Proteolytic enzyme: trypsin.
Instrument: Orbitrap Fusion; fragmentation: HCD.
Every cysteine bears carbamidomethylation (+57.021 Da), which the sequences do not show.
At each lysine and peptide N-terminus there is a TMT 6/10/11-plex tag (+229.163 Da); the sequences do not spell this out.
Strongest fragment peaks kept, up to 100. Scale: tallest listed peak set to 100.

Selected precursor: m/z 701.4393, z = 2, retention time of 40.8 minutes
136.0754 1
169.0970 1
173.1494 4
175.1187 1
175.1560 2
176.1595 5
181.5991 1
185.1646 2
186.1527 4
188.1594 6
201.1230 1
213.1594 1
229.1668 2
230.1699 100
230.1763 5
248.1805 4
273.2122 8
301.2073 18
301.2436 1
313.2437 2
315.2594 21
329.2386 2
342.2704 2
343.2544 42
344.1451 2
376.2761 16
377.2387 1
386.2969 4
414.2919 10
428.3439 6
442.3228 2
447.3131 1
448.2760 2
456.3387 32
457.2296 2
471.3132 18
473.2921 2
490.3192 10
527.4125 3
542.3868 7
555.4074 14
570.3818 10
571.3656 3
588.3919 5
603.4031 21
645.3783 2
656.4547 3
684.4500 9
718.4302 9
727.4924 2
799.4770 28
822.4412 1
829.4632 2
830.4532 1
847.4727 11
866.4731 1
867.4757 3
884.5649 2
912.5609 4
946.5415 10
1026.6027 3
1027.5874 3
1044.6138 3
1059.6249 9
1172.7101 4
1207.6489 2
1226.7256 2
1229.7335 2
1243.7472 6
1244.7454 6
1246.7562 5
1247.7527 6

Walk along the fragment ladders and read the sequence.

Given a precursor m/z of 701.4393 and a charge of 2+, the neutral mass equals 1400.864 Da.

Reading the y ions from the C-terminus, with water plus a proton (19.018) as the start:
y1 376.2761: +357.2583 = K(+229.16)
y2 490.3192: +114.0431 = N
y3 603.4031: +113.0839 = L/I
y4 718.4302: +115.0271 = D
y5 847.4727: +129.0425 = E
y6 946.5415: +99.0688 = V
y7 1059.6249: +113.0834 = L/I
From the last y ion up to MH+: 342.25 = L/I with the terminal +229.16

The b series is read from the N-terminus and starts from a proton (1.007):
b1 343.2544: +342.2471 = L/I with the terminal +229.16
b2 456.3387: +113.0843 = L/I
b3 555.4074: +99.0687 = V
b4 684.4500: +129.0426 = E
b5 799.4770: +115.0270 = D
b6 912.5609: +113.0839 = L/I
b7 1026.6027: +114.0418 = N
Spacing between the final b ion and MH+ minus water: 357.26 = K(+229.16)

Calculated mass 1400.864 Da; matched peptide LLVEDLNK. Caveat: nothing in these steps tells L from I.

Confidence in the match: near certain
What each peak is: y1 (376.2761), y2 (490.3192), y3 (603.4031), y4 (718.4302), y5 (847.4727), y6 (946.5415), y7 (1059.6249), b1 (343.2544), b2 (456.3387), b3 (555.4074), b4 (684.4500), b5 (799.4770), b6 (912.5609), b7 (1026.6027), y2-17 (473.2921), y5-18 (829.4632), y5-17 (830.4532), a1 (315.2594), a2 (428.3439), a3 (527.4125), a4 (656.4547), a6 (884.5649), internal LV-28 (185.1646), internal LV (213.1594), internal VED (344.1451), internal LVED (457.2296), intact tag (230.1699)